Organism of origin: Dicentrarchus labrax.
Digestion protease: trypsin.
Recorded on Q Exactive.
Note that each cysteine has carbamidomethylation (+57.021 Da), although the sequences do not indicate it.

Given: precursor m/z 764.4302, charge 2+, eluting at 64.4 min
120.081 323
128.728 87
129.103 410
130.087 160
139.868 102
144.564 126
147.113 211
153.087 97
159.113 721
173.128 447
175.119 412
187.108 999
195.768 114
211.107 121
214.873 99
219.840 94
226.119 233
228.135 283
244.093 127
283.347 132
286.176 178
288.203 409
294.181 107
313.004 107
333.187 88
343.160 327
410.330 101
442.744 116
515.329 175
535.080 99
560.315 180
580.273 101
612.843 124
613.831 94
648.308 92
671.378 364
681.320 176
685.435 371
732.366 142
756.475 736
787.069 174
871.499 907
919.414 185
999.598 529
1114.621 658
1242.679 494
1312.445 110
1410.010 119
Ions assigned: 175.119 y1 +R, 288.203 y2 +L, 515.329 y4 +NL, 685.435 y6 +GL, 756.475 y7 +A, 871.499 y8 +D, 999.598 y9 +K, 1114.621 y10 +D, 1242.679 y11 +Q, 671.378 y12 2+ +V, 187.108 b2 +SV, 286.176 b3 +V, 612.843 y11-H2O 2+, 159.113 a2, 228.135 int. VQ, 244.093 int. QD, 343.160 int. VQD
Best candidate: SVVQDKDAGLNLLR - 0.99
Mods: none | Formula: C65H114N20O22 | Calculated monoisotopic mass: 1526.8417 Da | Stretches of unproven order: S1-V2, G9-L10, N11-L12